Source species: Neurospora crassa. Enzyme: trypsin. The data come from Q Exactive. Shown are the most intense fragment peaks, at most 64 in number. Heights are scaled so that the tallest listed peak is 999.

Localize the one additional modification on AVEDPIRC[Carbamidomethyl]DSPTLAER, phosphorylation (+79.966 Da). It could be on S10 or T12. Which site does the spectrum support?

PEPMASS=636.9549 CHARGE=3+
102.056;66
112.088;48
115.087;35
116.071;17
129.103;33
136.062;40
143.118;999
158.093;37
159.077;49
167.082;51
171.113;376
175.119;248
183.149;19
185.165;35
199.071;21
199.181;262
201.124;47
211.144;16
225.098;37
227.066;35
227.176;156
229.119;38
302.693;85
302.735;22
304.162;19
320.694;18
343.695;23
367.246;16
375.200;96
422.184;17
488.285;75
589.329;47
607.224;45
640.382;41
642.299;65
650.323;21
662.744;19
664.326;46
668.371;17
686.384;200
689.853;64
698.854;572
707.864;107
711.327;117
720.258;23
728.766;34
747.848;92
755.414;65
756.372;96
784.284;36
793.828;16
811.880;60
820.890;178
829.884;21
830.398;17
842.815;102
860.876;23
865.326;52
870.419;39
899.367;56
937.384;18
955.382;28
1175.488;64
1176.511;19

With the modification at S10, the peptide reads AVEDPIRC[Carbamidomethyl]DS[Phospho]PTLAER. When tested against y6^2+ at 343.695, y5 at 589.329 and y6 at 686.384, the placement at S10 holds and the placement at T12 does not.

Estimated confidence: very high
Matched peaks: 102.056 is E immonium, 112.088 is R-NH3 immonium, 143.118 is a2, 158.093 is y1-NH3, 171.113 is b2, 175.119 is y1, 183.149 is PI-CO internal, 201.124 is VE-CO internal, 211.144 is PI internal, 229.119 is VE internal, 304.162 is y2, 343.695 is y6^2+, 367.246 is PIR internal, 375.200 is y3, 488.285 is y4, 589.329 is y5, 642.299 is PIRC[Carbamidomethyl]D internal, 650.323 is y11-H3PO4^2+, 668.371 is y6-H2O, 686.384 is y6, 698.854 is y12-H3PO4^2+, 747.848 is y12^2+, 755.414 is y7-H3PO4, 756.372 is y13-H3PO4^2+, 820.890 is y14-H3PO4^2+, 860.876 is y14-H2O^2+